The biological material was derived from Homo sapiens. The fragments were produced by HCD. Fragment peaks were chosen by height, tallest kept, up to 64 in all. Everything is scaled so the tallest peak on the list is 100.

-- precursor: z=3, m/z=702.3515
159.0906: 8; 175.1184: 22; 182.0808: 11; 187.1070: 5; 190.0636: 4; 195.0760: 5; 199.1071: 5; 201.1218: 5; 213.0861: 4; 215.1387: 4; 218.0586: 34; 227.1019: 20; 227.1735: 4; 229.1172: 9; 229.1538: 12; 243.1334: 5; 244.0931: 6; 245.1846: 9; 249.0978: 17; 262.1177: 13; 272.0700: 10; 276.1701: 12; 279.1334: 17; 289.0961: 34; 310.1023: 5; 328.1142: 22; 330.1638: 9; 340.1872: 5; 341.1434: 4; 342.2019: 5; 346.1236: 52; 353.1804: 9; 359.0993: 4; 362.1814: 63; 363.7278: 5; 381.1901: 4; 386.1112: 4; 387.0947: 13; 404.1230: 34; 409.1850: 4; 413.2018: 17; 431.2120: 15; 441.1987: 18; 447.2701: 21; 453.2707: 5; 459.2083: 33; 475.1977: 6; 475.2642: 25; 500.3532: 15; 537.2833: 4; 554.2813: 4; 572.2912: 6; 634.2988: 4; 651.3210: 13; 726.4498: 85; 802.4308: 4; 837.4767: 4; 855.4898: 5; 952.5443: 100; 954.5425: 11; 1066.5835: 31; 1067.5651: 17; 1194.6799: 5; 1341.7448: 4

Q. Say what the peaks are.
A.
y1	175.12
y4	500.35
y6	726.45
y6++	363.73
y7	855.49
y8	952.54
y9	1066.58
y10	1194.68
y11	1341.74
b2	218.06
b3	289.10
b4	404.12
y7-H2O	837.48
b4-H2O	386.11
a2	190.06
int GAD	244.09
int GGF	262.12
int PEL	340.19
int NPE	341.14
int GGFF	409.19
int PELL	453.27
int FFKN	537.28

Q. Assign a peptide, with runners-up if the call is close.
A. C[Carbamidomethyl]GADVGGFFKNPEPELLVR
Chance of being right: 99%
Alternative assignments: -

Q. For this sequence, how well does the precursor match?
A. Theoretical m/z 702.3543; mass error -4.0 ppm.

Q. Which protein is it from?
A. Neutral alpha-glucosidase AB (GANAB, Q14697), residues 644 to 662.

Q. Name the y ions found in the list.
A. y1, y4, y6, y7, y8, y9, y10 and y11.

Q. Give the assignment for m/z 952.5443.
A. What appears at m/z 952.5443 is y8, namely the last 8 residues (PEPELLVR), charge 1+.